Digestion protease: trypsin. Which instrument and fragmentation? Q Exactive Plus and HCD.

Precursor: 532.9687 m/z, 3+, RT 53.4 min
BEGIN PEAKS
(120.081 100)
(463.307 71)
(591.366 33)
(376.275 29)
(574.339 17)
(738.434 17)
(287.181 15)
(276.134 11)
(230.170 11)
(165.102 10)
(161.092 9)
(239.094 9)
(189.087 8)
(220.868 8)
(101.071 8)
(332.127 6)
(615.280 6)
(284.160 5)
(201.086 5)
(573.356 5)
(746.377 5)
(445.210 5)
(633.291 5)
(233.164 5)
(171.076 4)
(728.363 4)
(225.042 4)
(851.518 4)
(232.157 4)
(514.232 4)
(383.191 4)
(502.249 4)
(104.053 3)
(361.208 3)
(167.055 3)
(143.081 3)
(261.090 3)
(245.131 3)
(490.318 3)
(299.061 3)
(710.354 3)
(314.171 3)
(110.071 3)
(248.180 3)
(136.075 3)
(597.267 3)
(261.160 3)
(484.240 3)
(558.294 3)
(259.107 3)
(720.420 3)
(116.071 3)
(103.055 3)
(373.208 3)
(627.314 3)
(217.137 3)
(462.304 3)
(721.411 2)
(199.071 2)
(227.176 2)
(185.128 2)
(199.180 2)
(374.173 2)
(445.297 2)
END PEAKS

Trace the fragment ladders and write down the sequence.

Precursor m/z 532.9687 at 3+ works out to 1595.884 Da neutral mass.

y ladder, read from the C-terminal end, beginning with water plus a proton (19.018):
y1 376.275: +357.257 = K(+229.16)
y2 463.307: +87.032 = S
y3 591.366: +128.059 = Q
y4 738.434: +147.068 = F
y5 851.518: +113.084 = L/I
The gap from the last y ion to the whole peptide (MH+) is 745.37, which corresponds to unidentified residues

b ladder (N-terminus first), start = proton (1.007):
b2 189.087: +188.080 = maybe G + M, or S + T; order not shown
b4 373.208: +184.121 = maybe A + L/I; order not shown
b5 502.249: +129.041 = E
b6 633.291: +131.042 = M
b7 746.377: +113.086 = L/I

Result: {188.080}{184.121}EMLLFQSK[TMT6plex], incomplete where a mass is shown. Any L could be I.

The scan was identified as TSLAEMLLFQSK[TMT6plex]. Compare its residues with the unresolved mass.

The gap of 188.080 is TS, calculated 188.080.
The gap of 184.121 is LA, calculated 184.121.
Its calculated mass is 1595.880 Da, and the precursor gives 1595.884.

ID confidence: 99%
Assignments:
376.275	y1
463.307	y2
232.157	y2++
591.366	y3
738.434	y4
851.518	y5
189.087	b2
373.208	b4
502.249	b5
633.291	b6
746.377	b7
445.297	y2-H2O
573.356	y3-H2O
574.339	y3-NH3
287.181	y3-H2O++
720.420	y4-H2O
721.411	y4-NH3
361.208	y4-NH3++
171.076	b2-H2O
284.160	b3-H2O
484.240	b5-H2O
615.280	b6-H2O
728.363	b7-H2O
161.092	a2
185.128	LA internal
199.180	LL-CO internal
201.086	AE internal
217.137	ML-CO internal
227.176	LL internal
233.164	LF-CO internal
245.131	ML internal
261.090	EM internal
261.160	LF internal
276.134	FQ internal
314.171	LAE internal
332.127	AEM internal
374.173	EML internal
445.210	LAEM internal
101.071	imm. Q
104.053	imm. M
120.081	imm. F
230.170	cleaved tag